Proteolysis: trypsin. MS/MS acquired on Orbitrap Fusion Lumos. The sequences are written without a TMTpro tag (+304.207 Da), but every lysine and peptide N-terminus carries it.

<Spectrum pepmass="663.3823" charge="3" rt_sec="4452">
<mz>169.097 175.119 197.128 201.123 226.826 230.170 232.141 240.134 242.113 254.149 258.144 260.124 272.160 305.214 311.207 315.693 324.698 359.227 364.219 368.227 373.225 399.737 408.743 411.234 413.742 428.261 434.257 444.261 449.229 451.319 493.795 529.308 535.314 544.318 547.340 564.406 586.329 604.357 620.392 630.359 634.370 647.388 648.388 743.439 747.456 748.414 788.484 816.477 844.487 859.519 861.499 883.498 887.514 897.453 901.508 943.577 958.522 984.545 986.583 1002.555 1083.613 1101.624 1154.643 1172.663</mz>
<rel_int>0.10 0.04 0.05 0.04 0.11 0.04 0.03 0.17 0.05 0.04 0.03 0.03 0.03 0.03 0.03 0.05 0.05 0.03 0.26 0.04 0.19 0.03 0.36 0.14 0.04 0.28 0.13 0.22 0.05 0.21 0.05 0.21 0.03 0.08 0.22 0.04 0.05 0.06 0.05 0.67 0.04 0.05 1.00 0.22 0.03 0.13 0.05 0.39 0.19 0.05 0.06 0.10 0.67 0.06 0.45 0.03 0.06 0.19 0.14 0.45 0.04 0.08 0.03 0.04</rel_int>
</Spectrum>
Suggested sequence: ELTPAAVTGTLTTPVGR
Posterior probability: 99%
Alternative assignments: none close
Precursor error: -1.2 ppm
Matched intensity: 72%
Bond coverage: 14 of 16
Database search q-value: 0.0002
Assigned peaks: 175.119 [y1], 232.141 [y2], 428.261 [y4], 529.308 [y5], 630.359 [y6], 743.439 [y7], 844.487 [y8], 901.508 [y9], 1002.555 [y10], 1101.624 [y11], 1172.663 [y12], 434.257 [b1], 547.340 [b2], 648.388 [b3], 816.477 [b5], 887.514 [b6], 986.583 [b7], 411.234 [y4-NH3], 413.742 [y8-H2O++], 883.498 [y9-H2O], 984.545 [y10-H2O], 1083.613 [y11-H2O], 1154.643 [y12-H2O], 620.392 [a3], 788.484 [a5], 859.519 [a6], 169.097 [internal-PA], 197.128 [internal-PV], 201.123 [internal-VT], 240.134 [internal-PAA], 242.113 [internal-TGT-H2O], 254.149 [internal-PVG], 258.144 [internal-VTG], 260.124 [internal-TGT], 272.160 [internal-AVT], 305.214 [tag ion]